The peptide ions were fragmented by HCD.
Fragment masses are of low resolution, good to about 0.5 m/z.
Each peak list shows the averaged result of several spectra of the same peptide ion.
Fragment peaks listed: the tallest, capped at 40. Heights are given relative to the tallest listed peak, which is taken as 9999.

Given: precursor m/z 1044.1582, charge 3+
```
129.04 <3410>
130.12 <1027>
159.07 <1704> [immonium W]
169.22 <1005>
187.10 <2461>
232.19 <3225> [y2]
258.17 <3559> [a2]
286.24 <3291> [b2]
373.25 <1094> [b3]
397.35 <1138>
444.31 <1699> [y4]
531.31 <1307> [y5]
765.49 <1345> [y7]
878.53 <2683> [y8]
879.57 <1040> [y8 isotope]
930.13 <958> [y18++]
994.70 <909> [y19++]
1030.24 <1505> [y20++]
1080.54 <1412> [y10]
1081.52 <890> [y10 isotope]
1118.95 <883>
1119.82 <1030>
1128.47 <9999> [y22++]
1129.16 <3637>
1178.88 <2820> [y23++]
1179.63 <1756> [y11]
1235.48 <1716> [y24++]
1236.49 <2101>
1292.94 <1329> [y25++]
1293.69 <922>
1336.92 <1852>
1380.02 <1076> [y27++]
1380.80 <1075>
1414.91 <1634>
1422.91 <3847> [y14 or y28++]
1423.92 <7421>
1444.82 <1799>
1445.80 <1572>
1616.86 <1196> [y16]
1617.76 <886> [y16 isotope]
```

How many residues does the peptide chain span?
Length: 30 residues.

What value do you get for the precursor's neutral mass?
With 1.00728 as the proton mass, (m/z − 1.00728) × 3 = 3129.453 Da.

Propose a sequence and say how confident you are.
VWSSSDLTPVAELEGHGEGVSDLSFSPDGR
Chance of being right: 0.99

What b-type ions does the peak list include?
b2 and b3.

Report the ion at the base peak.
For m/z 1128.47, the assignment is y22++: the last 22 residues (PVAELEGHGEGVSDLSFSPDGR), charge 2+.

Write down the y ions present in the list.
y2, y4, y5, y7, y8, y10, y11, y16, y18, y19, y20, y22, y23, y24, y25 and y27.

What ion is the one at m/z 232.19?
The signal at m/z 232.19 is annotated y2: the last 2 residues (GR), charge 1+.